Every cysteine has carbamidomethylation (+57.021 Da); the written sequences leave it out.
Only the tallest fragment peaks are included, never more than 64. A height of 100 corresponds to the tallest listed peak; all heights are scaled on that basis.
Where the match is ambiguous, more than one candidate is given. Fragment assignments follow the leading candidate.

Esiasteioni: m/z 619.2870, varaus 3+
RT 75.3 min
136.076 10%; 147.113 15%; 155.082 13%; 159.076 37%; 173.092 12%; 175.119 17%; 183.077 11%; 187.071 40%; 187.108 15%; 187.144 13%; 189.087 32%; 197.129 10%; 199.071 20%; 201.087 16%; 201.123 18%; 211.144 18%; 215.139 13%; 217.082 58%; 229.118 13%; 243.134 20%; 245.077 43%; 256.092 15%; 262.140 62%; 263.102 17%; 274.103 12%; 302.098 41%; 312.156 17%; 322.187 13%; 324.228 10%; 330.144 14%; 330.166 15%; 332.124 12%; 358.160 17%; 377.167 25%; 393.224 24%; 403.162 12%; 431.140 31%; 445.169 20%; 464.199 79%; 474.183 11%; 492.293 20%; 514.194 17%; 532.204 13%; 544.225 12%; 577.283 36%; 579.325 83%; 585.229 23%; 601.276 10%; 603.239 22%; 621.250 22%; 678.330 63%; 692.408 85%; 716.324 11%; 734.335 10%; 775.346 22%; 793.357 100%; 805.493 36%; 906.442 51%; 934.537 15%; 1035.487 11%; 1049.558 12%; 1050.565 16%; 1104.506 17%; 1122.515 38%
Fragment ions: 147.113 y1, 262.140 y2, 377.167 y3, 189.087 y3++, 464.199 y4, 577.283 y5, 678.330 y6, 793.357 y7, 906.442 y8, 1035.487 y9, 1122.515 y10, 201.087 b2, 621.250 b6, 734.335 b7, 775.346 y7-H2O, 1104.506 y10-H2O, 183.077 b2-H2O, 330.144 b3-H2O, 445.169 b4-H2O, 532.204 b5-H2O, 603.239 b6-H2O, 716.324 b7-H2O, 173.092 a2, 159.076 int. SA, 187.144 int. TL-CO, 197.129 int. TL-H2O, 199.071 int. SE-H2O, 201.123 int. IS, 215.139 int. TL, 217.082 int. SE, 229.118 int. LD, 243.134 int. EL, 256.092 int. DSA-H2O, 263.102 int. FD, 274.103 int. DSA, 312.156 int. ISE-H2O, 330.166 int. ISE, 358.160 int. ELD
Likeliest peptide: EAFDSAISELDTLSDDK, firm
Mods: none; Elemental formula: C78H122N18O34; Monoisotopic mass: 1854.8371 Da; Intensity explained: 61%; Cleavages seen: 12 of 16; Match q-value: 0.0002; Species: Porites lobata
Likely interfering peptide: DADELLSVAFR, 2+, precursor 618.32. Ions: 175.119 y1, 187.071 b2, 302.098 b3, 322.187 y2, 393.224 y3, 431.140 b4, 492.293 y4, 544.225 b5, 579.325 y5, 692.408 y6, 805.493 y7, 934.537 y8, 1049.558 y9

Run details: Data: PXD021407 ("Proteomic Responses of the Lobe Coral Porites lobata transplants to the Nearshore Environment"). Organism: Porites lobata. Sample conditions: material: coral fragment; extract: host S9 post-mitochondrial protein fraction, tryptic digest. Cleaved with trypsin. Peptides were fragmented with HCD and the spectra were recorded on Q Exactive.